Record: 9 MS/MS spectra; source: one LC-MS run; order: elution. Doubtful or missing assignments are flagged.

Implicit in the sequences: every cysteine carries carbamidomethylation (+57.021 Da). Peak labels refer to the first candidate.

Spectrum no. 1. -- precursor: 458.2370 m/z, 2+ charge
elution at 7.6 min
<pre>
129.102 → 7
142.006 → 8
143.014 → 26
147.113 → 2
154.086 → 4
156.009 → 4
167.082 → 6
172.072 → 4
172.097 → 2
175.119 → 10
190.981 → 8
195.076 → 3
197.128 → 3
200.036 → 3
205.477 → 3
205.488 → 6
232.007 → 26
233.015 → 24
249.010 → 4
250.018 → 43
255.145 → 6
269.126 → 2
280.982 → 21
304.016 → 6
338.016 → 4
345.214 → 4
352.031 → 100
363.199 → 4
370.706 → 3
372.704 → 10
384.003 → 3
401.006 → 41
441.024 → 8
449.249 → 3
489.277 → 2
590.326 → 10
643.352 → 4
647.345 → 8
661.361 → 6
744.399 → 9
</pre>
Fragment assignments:
175.12 → y1
363.20 → y3
590.33 → y5
647.35 → y6
744.40 → y7
372.70 → y7++
172.07 → b2
269.13 → b3
Proposed peptide: GNPGNITSR, fairly high
Modifications: none
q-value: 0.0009
Protein's organism: Homo sapiens

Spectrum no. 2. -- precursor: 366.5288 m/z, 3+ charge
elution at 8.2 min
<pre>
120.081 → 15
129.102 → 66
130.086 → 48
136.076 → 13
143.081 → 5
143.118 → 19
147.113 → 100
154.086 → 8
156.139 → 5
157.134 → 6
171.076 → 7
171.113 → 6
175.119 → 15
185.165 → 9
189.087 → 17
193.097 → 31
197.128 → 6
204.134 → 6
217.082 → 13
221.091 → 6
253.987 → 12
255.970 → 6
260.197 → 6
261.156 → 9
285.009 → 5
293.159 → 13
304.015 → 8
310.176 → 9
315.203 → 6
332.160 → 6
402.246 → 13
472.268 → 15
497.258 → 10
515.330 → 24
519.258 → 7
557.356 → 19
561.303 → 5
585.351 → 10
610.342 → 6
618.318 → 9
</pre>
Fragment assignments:
175.12 → y1
497.26 → y5
610.34 → y6
Proposed peptide: VTSEALGHAGR, medium

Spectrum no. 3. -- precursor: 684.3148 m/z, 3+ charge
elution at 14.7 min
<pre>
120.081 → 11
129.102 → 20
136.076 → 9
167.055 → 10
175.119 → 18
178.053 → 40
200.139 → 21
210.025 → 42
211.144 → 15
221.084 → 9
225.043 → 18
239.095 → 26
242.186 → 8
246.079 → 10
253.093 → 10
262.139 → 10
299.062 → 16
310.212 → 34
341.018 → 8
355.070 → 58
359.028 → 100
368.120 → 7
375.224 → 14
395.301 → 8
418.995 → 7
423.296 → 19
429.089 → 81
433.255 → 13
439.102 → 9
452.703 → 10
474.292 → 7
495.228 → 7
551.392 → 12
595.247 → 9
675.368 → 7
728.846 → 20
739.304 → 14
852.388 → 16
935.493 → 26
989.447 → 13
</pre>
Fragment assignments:
175.12 → y1
739.30 → y6
852.39 → y7
989.45 → y8
495.23 → y8++
728.85 → y12++
595.25 → b5
200.14 → a2
Proposed peptide: NIDHDPQEIHLECSTSR, fairly high
Modifications: only the fixed ones
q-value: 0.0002
Protein's organism: Homo sapiens

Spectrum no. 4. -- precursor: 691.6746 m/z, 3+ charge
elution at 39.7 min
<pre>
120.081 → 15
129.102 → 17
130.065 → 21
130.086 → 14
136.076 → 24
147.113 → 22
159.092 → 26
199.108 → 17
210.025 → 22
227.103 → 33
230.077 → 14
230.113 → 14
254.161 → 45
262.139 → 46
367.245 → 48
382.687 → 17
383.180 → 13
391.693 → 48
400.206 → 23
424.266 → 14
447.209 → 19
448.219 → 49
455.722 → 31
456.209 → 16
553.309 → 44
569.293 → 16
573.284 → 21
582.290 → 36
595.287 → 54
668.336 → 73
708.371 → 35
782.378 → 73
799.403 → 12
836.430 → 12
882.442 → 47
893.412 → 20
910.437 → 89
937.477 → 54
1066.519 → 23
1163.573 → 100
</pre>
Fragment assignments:
147.11 → y1
262.14 → y2
448.22 → y3
595.29 → y4
708.37 → y5
836.43 → y6
937.48 → y7
1066.52 → y8
1163.57 → y9
582.29 → y9++
254.16 → b2
367.25 → b3
424.27 → b4
553.31 → b5
668.34 → b6
782.38 → b7
391.69 → b7++
910.44 → b8
455.72 → b8++
129.10 → y1-H2O
130.09 → y1-NH3
573.28 → y9-H2O++
382.69 → b7-H2O++
383.18 → b7-NH3++
893.41 → b8-NH3
447.21 → b8-NH3++
882.44 → a8
199.11 → int. PE-CO
227.10 → int. PE
230.08 → int. DN
230.11 → int. TQ
456.21 → int. QPET
569.29 → int. PETQL
120.08 → imm. F
159.09 → imm. W
Proposed peptide: RPLGEDNQPETQLFWDK, high
Modifications: none
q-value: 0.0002
Protein's organism: Homo sapiens

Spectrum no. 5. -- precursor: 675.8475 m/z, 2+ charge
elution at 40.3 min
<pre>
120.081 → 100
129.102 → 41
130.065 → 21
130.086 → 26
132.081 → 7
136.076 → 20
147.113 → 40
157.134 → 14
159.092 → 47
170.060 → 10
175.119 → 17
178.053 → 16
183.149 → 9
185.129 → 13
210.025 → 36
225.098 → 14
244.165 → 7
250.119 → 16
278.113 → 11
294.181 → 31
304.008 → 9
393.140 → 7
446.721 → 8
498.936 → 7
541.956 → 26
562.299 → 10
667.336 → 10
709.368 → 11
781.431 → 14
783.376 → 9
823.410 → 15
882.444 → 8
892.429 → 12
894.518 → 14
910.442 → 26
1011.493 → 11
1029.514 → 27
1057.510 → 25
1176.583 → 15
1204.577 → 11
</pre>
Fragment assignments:
147.11 → y1
294.18 → y2
562.30 → b4
709.37 → b5
823.41 → b6
910.44 → b7
1057.51 → b8
1204.58 → b9
129.10 → y1-H2O
130.09 → y1-NH3
1176.58 → y9-H2O
892.43 → b7-H2O
446.72 → b7-H2O++
882.44 → a7
1029.51 → a8
667.34 → parent-NH3++
120.08 → imm. F
136.08 → imm. Y
Proposed peptide: REIYFNSFFK, high
Modifications: none
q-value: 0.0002
Protein's organism: Homo sapiens

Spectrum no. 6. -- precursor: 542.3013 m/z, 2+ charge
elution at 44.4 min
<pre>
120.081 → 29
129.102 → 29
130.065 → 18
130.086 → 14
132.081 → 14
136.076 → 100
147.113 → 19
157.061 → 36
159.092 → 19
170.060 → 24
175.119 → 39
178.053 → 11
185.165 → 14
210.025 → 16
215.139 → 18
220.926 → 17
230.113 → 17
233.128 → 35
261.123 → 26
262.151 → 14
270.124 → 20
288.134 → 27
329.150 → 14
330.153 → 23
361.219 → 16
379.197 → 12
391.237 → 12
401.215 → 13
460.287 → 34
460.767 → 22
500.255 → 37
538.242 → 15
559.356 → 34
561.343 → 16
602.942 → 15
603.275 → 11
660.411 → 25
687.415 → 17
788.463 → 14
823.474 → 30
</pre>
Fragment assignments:
147.11 → y1
391.24 → y3
561.34 → y5
660.41 → y6
823.47 → y7
460.77 → y8++
261.12 → b2
129.10 → y1-H2O
130.09 → y1-NH3
233.13 → a2
136.08 → imm. Y
Proposed peptide: YPYVAVMLK, high
Modifications: none
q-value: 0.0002
Protein's organism: Homo sapiens

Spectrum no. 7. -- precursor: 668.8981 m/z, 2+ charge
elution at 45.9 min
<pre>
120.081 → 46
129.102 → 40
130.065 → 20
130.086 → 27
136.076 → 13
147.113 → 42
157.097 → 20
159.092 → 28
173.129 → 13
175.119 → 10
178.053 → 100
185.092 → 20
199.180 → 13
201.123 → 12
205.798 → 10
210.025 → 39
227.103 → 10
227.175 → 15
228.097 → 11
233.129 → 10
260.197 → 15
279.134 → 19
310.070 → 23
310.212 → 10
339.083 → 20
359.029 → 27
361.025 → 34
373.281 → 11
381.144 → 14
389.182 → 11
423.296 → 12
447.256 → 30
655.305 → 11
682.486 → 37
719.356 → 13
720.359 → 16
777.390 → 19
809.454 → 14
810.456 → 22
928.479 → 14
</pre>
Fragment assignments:
147.11 → y1
260.20 → y2
373.28 → y3
682.49 → y6
185.09 → b2
655.31 → b6
129.10 → y1-H2O
130.09 → y1-NH3
157.10 → a2
310.21 → int. PVI
423.30 → int. PVIL
Proposed peptide: SPEQNVPVILLK, fairly high
Modifications: none
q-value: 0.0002
Protein's organism: Homo sapiens

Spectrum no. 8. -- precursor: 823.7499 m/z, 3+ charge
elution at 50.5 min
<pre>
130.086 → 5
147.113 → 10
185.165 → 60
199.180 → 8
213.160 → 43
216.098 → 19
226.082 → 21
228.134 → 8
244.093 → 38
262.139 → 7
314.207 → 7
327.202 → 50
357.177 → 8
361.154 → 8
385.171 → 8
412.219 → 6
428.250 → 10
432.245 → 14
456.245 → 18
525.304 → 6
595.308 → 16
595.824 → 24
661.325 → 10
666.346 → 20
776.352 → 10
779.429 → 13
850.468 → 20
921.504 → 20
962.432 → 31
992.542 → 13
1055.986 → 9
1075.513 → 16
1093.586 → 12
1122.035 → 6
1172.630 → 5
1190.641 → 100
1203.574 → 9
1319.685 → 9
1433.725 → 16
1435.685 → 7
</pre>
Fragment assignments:
147.11 → y1
1122.04 → y18++
1055.99 → b17++
130.09 → y1-NH3
199.18 → a2
Proposed peptide: LLCEVMREPSCHLQDLELVK, low
Another precursor seems to contribute: VINEPTAAALAYGLDK (2+), giving b2 213.16, y2 262.14, b3 327.20, y4 432.25, b4 456.25, y5 595.31, y6 666.35, y7 779.43, y8 850.47, y9 921.50, y10 992.54, y11 1093.59, y12 1190.64, y13 1319.69, y14 1433.73

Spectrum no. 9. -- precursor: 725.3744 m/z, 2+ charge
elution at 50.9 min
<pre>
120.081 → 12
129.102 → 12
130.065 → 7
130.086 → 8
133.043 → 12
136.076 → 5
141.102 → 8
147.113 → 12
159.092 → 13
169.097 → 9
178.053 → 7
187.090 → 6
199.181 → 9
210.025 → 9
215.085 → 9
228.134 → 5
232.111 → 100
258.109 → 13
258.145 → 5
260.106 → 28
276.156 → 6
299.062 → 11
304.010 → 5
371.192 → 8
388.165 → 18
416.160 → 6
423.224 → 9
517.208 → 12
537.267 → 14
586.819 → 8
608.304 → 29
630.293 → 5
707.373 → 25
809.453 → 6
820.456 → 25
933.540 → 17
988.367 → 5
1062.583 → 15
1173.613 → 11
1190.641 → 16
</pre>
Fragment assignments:
147.11 → y1
276.16 → y2
423.22 → y3
537.27 → y4
608.30 → y5
707.37 → y6
820.46 → y7
933.54 → y8
1062.58 → y9
1190.64 → y10
260.11 → b2
388.17 → b3
517.21 → b4
630.29 → b5
129.10 → y1-H2O
130.09 → y1-NH3
258.15 → y2-H2O
1173.61 → y10-NH3
586.82 → y10-H2O++
133.04 → a1
232.11 → a2
228.13 → int. VQ
258.11 → int. QE
371.19 → int. QEL
120.08 → imm. F
Proposed peptide: CVQELLVANFEK, high
Modifications: only the fixed ones
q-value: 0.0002
Protein's organism: Homo sapiens

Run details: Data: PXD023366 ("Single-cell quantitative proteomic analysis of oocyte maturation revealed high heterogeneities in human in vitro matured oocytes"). The sample analysed here came from Homo sapiens. Conditions of this sample: material: oocyte (single cell); time: metaphase II; treatment: in vivo maturation. enzyme=trypsin. Fragment spectra were generated by HCD and measured on Q Exactive HF.